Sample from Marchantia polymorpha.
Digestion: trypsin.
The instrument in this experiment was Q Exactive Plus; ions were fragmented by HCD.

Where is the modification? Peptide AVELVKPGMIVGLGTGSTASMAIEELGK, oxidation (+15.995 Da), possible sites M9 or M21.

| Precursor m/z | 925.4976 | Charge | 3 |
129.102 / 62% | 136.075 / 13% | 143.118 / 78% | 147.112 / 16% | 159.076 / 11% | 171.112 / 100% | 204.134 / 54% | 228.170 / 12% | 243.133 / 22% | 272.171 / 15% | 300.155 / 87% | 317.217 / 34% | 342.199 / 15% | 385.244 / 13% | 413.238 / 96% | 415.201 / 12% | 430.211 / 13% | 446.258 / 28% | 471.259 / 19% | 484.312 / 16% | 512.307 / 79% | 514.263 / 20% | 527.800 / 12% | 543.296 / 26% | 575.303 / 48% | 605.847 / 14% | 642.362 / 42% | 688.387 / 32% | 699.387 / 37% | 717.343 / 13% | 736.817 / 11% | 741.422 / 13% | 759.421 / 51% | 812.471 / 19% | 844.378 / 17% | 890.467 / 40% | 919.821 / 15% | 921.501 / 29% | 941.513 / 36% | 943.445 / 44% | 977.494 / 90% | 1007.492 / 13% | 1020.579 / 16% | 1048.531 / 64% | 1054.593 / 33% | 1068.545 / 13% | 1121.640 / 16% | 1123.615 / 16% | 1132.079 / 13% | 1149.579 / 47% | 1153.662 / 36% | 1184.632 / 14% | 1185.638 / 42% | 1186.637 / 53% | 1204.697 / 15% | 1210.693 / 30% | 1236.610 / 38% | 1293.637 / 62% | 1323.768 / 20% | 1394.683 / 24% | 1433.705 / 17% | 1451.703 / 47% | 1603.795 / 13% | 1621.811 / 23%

Site: M9. Peptide: AVELVKPGM[Oxidation]IVGLGTGSTASMAIEELGK. Ion(s) y9 at 977.494, y10 at 1048.531 and y13 at 1293.637: match for M9, no match for M21.

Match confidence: 99%
Fragment matches: 147.112 (y1), 204.134 (y2), 317.217 (y3), 446.258 (y4), 575.303 (y5), 688.387 (y6), 759.421 (y7), 890.467 (y8), 977.494 (y9), 1048.531 (y10), 1149.579 (y11), 1236.610 (y12), 1293.637 (y13), 1394.683 (y14), 1451.703 (y15), 1621.811 (y17), 1132.079 (y23^2), 171.112 (b2), 300.155 (b3), 413.238 (b4), 512.307 (b5), 941.513 (b9), 471.259 (b9^2), 1054.593 (b10), 527.800 (b10^2), 1153.662 (b11), 1210.693 (b12), 605.847 (b12^2), 1323.768 (b13), 741.422 (b15^2), 129.102 (y1-H2O), 717.343 (y15-H2O^2), 1603.795 (y17-H2O), 143.118 (a2), 385.244 (a4), 484.312 (a5), 919.821 (precursor-NH3^3), 159.076 (internal GT), 228.170 (internal VK), 243.133 (internal EL), 342.199 (internal VEL), 415.201 (internal PGM[Oxidation]I), 430.211 (internal KPGM[Oxidation])